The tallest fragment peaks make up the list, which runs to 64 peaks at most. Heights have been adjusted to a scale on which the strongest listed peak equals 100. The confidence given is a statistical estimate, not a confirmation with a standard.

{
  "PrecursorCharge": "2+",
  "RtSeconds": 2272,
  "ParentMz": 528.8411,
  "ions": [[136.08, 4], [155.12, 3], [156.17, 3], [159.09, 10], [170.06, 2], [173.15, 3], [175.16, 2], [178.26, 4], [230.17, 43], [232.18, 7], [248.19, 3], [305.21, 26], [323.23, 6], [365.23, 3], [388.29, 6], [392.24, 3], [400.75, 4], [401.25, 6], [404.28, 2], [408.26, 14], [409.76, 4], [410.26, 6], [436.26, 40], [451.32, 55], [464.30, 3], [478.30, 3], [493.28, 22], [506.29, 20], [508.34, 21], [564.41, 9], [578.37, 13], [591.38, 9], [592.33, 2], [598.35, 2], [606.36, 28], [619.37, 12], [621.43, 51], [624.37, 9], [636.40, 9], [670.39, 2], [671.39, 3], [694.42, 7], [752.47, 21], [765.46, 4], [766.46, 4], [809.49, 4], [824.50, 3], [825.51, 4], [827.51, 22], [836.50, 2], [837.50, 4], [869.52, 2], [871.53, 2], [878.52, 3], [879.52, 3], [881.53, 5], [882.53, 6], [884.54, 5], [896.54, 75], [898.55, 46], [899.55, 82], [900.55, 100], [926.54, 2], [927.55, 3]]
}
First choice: QPLPGLK[TMTpro] (70%)
Peak annotations: whole tag at 305.21 | a4 at 408.26 | b4 at 436.26 | y1 at 451.32 | b5 at 493.28 | y2 at 564.41 | a6 at 578.37 | b6 at 606.36 | y3 at 621.43

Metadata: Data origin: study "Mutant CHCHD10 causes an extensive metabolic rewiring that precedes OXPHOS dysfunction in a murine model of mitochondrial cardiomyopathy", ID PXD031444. In terms of species, the sample is from Mus musculus. Conditions of this sample: material: heart. The proteins underwent trypsin digestion. Instrument: Orbitrap Fusion Lumos (fragmentation by HCD).